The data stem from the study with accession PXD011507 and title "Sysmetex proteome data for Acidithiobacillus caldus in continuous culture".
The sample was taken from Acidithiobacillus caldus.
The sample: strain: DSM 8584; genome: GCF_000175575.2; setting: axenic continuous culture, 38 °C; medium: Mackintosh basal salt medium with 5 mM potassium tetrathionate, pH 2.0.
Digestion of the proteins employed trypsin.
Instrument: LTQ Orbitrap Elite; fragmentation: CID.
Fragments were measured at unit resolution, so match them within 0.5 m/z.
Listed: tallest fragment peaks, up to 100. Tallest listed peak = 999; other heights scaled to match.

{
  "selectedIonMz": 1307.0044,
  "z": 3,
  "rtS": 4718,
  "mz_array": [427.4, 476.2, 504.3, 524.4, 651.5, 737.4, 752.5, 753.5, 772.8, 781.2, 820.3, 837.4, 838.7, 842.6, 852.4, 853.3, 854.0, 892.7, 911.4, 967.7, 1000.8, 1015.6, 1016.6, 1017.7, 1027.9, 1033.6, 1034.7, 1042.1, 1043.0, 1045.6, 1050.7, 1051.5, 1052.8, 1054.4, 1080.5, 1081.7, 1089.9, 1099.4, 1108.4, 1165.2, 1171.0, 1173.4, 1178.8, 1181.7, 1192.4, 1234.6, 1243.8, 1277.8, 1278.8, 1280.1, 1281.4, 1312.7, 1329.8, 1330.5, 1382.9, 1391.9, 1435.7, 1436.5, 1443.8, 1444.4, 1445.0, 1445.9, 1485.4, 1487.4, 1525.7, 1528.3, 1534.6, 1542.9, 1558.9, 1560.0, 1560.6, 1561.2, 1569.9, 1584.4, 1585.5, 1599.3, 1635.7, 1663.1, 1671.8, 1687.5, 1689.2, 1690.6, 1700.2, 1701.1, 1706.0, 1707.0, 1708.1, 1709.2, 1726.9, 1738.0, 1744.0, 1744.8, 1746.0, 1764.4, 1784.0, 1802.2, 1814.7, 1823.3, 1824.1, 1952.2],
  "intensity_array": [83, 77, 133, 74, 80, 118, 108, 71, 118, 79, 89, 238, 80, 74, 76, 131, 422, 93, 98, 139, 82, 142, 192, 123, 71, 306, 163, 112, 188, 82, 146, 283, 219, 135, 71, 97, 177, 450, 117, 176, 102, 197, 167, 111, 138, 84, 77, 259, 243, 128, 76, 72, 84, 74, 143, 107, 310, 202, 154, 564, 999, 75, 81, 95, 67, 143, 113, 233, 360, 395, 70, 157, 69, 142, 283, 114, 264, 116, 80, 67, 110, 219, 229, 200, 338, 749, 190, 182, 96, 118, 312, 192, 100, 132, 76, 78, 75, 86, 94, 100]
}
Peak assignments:
  504.3 y5
  651.5 y6 +F
  752.5 y7 +T
  1050.7 y10 +NAI
  1178.8 y11 +Q
  1277.8 y12 +V
  1558.9 y15 +PAI
  1706.0 y16 +F
  1281.4 y25^2
  1443.8 y28^2 +PNN
  1599.3 y31^2 +NPV
  837.4 b8
  1033.6 b10 +PV
  1744.0 b17
  1000.8 b20^2 +AAN
  1435.7 b28^2
  1584.4 b31^2 +NAI
  1823.3 b36^2
  1802.2 y17-NH3
  1015.6 b10-H2O
  1016.6 b10-NH3
  1726.9 b17-NH3
  1042.1 b21-H2O^2
  1312.7 b26-H2O^2
  1034.7 b10 13C
  1278.8 y12 13C
  1744.8 b17 13C
Best hit: AGYTWGSNPVPNNSNAIAANTIFPAIVQNAITFGATQK - 0.90
Modified residues: none
Elemental formula: C176H268N48O54
Bond coverage: 15 of 37
Measured neutral mass: 3917.991 Da